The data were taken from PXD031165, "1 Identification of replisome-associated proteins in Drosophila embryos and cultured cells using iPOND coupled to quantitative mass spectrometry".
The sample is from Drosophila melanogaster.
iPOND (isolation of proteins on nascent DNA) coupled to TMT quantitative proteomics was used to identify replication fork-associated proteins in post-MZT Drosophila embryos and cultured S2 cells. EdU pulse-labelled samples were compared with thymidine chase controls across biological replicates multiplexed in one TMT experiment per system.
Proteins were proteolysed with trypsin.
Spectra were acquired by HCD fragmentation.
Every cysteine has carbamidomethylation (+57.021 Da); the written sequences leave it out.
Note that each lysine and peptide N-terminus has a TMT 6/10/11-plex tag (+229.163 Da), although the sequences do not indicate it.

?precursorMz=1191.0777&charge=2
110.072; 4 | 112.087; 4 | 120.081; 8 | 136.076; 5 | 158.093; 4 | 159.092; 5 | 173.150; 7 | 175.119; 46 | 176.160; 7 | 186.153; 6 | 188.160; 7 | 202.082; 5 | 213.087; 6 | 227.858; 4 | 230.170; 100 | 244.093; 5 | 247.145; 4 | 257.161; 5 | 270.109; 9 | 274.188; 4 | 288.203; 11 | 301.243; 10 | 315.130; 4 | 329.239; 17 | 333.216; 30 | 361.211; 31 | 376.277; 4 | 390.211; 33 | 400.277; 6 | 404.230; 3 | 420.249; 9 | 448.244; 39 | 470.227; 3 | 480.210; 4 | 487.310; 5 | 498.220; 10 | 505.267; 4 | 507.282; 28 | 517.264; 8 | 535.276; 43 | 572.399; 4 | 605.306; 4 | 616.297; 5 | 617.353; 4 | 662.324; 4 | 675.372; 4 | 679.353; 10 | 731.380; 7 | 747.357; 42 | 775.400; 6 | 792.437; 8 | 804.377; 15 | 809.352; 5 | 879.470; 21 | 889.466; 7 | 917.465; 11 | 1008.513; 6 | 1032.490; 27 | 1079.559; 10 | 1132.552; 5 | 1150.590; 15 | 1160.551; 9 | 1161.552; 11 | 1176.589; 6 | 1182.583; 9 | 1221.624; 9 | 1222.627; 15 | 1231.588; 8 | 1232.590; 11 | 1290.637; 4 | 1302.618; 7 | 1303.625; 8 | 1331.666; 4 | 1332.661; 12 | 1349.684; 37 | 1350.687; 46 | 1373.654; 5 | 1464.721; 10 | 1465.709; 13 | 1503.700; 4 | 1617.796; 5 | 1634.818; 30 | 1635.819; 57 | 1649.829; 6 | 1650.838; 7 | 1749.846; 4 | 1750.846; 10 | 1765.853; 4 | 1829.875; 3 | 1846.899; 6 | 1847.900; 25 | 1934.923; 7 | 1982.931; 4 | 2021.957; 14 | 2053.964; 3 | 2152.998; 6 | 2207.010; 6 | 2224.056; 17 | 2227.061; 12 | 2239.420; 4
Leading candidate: MSSPDGLDQAAAESLGNSFVR
Est. probability: 0.90
Chemical formula: C97[13C]4H162N27[15N]O36S
Theoretical neutral mass: 2380.1532 Da
Bond coverage: 17 of 20
Protein: Acetyl-CoA carboxylase, isoform A (Acc, A1Z784)
Location: 1332-1352
Taxon: Drosophila melanogaster
Measured neutral mass: 2380.141 Da
Residues whose order the peaks leave open: G16-F19
Marked peaks: y1 +R 175.119; y2 +V 274.188; y6 679.353; y7 +L 792.437; y8 +S 879.470; y9 +E 1008.513; y10 +A 1079.559; y11 +A 1150.590; y12 +A 1221.624; y13 +Q 1349.684; y14 +D 1464.721; y16 +GL 1634.818; y17 +D 1749.846; y18 +P 1846.899; b1 +M 361.211; b2 +S 448.244; b3 +S 535.276; b5 +PD 747.357; b6 +G 804.377; b7 +L 917.465; b8 +D 1032.490; b9 +Q 1160.551; b10 +A 1231.588; b11 +A 1302.618; b12 +A 1373.654; y1-NH3 158.093; y2-NH3 257.161; y3-NH3 404.230; y5-NH3 605.306; y6-NH3 662.324; y13-H2O 1331.666; y13-NH3 1332.661; y16-NH3 1617.796; y18-NH3 1829.875; b3-H2O 517.264; a1 333.216; a2 420.249; a3 507.282; a7 889.466; a9 1132.552; parent-NH3²⁺ 1182.583; NS internal 202.082; PD internal 213.087; DQ internal 244.093; FV internal 247.145; PDG internal 270.109; DQA internal 315.130; PDGLD internal 498.220; imm. R-NH3 112.087; imm. F 120.081; whole tag 230.170; b9 M+1 1161.552; b10 M+1 1232.590; b11 M+1 1303.625; y13 M+1 1350.687; y16 M+1 1635.819